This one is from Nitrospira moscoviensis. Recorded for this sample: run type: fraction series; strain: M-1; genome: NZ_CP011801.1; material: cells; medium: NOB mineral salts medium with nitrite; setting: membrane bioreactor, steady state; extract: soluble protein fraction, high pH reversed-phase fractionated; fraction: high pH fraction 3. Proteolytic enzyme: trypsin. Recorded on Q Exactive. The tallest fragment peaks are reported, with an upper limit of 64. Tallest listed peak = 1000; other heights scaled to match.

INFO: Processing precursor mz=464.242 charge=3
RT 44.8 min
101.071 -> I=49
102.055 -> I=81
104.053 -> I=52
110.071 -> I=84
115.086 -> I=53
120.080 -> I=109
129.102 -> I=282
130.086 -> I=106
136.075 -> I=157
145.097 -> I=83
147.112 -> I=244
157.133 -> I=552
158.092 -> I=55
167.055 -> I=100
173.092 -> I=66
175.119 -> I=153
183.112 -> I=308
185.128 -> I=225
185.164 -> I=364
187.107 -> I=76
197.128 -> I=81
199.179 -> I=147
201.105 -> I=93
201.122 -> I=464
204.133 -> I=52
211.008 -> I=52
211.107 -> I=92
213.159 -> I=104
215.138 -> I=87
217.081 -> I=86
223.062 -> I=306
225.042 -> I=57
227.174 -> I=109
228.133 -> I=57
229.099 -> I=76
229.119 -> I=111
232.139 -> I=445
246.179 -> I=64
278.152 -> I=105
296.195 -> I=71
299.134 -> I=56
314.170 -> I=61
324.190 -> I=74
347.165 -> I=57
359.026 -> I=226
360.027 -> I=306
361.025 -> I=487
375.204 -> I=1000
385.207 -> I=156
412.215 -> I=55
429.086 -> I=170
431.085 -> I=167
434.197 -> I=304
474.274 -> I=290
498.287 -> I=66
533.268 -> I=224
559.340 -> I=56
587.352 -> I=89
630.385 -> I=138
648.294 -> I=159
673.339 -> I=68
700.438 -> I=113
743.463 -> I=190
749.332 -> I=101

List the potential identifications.
LVTASGITDVSDGR
Est. probability: 99%

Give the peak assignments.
[(175.12, "y1 +R"), (232.14, "y2 +G"), (347.17, "y3 +D"), (434.20, "y4 +S"), (533.27, "y5 +V"), (648.29, "y6 +D"), (749.33, "y7 +T"), (213.16, "b2 +LV"), (158.09, "y1-NH3"), (296.20, "b3-H2O"), (185.16, "a2")]
Another precursor seems to contribute: EVIIVPMK [z=2] - y1 147.11, b2 229.12, y2 278.15, y3 375.20, y4 474.27, y5 587.35, y6 700.44